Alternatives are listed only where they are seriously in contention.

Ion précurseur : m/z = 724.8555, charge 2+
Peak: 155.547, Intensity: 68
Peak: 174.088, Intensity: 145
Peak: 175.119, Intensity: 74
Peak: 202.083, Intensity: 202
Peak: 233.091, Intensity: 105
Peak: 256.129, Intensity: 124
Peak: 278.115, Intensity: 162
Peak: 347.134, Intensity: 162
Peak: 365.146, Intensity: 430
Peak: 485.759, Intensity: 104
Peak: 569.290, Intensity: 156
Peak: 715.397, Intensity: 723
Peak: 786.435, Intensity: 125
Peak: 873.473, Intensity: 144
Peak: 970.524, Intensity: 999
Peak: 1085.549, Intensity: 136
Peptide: NSYNPSAPGSVIDK
Estimated probability: 90%
PTMs: none
Calculated monoisotopic mass: 1447.6943 Da
Precursor error: +1.5 ppm
Bonds covered: 6 of 13
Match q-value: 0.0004
From protein: aspartate kinase (THAPSDRAFT_269371, B8C772)
Residues: 435-448
Observed mass: 1447.696 Da
Order not fixed by the main ion series: N1-S2, P8-K14
Annotated peaks:
y10: 970.524
y7: 715.397
b3: 365.146
b2: 202.083
b3-H2O: 347.134
YN internal: 278.115
PGSVID internal: 569.290
a2: 174.088
y9: 873.473
y8: 786.435
PSA internal: 256.129
y10 2+: 485.759

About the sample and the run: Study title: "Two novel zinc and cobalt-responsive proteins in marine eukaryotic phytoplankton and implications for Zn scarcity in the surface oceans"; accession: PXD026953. Conditions of this sample: organism: Thalassiosira pseudonana; strain: CCMP1335; material: whole cells; treatment: cobalt added (no zinc); time: log phase; medium: EDTA-buffered trace metal seawater medium. Digestion enzyme: trypsin. Run on Q Exactive.